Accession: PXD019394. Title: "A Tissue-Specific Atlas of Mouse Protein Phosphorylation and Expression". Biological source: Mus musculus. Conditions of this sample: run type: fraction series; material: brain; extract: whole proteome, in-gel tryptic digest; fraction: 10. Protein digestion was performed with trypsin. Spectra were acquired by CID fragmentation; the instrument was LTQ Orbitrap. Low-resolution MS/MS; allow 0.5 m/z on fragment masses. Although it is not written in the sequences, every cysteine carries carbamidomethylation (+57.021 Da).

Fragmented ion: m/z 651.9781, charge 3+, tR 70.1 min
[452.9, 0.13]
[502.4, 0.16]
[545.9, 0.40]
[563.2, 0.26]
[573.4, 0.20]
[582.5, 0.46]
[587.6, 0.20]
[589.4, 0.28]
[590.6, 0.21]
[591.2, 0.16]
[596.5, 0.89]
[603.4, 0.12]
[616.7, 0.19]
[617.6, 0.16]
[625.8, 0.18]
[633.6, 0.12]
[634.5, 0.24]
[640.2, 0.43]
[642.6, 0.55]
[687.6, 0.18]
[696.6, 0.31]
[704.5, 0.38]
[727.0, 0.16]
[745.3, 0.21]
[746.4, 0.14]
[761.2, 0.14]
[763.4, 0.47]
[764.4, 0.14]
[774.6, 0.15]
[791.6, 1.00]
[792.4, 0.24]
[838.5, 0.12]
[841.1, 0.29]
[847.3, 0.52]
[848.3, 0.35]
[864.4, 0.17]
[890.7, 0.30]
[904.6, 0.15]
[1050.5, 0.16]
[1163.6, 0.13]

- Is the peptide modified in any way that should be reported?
  No.

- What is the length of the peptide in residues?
  17 residues.

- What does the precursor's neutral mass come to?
  1952.912 Da, where the mass equals 3 times (m/z − 1.00728).

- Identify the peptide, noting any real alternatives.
  - GDNFETVTWLSDSEVVR | confident

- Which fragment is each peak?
  452.9	y8²⁺
502.4	y4
545.9	y9²⁺
563.2	b5
573.4	b10-H2O²⁺
582.5	b10²⁺
587.6	y10-H2O²⁺
589.4	y5
596.5	y10²⁺
625.8	b11²⁺
696.6	y12²⁺
704.5	y6
727.0	b13²⁺
745.3	b7-H2O
761.2	y13²⁺
763.4	b7
764.4	b7 13C
791.6	y7 or b14²⁺
841.1	b15²⁺
864.4	b8
890.7	b16²⁺
904.6	y8
1050.5	b9
1163.6	b10

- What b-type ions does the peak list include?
  b5, b7, b8, b9, b10, b11, b13, b15 and b16.

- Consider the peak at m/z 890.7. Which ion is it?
  m/z 890.7 is b16²⁺: the first 16 residues (GDNFETVTWLSDSEVV), charge 2+.

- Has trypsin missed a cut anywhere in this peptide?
  None present.